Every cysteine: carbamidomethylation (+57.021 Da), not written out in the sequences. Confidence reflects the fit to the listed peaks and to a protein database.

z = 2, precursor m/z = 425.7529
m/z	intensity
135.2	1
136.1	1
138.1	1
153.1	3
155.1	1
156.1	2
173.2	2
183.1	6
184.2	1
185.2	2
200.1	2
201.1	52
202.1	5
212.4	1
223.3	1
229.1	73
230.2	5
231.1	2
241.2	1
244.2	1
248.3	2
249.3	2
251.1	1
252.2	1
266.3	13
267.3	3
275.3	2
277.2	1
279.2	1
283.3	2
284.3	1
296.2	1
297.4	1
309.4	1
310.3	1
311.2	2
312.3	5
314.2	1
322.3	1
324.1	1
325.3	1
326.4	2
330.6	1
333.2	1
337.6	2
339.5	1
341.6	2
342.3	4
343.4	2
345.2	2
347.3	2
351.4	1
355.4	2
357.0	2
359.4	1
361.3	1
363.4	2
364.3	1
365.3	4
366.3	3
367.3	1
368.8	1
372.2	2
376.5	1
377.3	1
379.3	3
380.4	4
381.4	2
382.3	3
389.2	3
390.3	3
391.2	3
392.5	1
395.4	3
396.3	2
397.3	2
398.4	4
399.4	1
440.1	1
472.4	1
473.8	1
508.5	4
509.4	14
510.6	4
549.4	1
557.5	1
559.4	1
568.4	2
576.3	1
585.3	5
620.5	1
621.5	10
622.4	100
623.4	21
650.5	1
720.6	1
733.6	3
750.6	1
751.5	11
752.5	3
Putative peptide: VEINELK[Label:13C(6)] 99%
PTMs: a heavy SILAC label on K7; Molecular formula: C31[13C]6H65N9O13; Matched intensity: 63%; Cleavages seen: 6 of 6; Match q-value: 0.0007; Protein's organism: Saccharomyces cerevisiae; Neutral mass: 849.491 Da
Fragment annotation: 153.1: y1, 201.1: a2, 229.1: b2, 249.3: y2-NH3, 266.3: y2, 342.3: b3, 395.4: y3, 509.4: y4, 585.3: b5, 622.4: y5, 623.4: y5 13C, 751.5: y6, 752.5: y6 13C

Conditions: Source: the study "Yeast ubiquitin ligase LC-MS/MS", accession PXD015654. Organism of origin: Saccharomyces cerevisiae. Recorded for this sample: material: cells; medium: synthetic complete medium (SILAC light/heavy); time: early logarithmic phase. The digestion used trypsin. Instrument: LTQ Orbitrap Velos, CID. The fragment scans are low resolution (about ±0.5 m/z).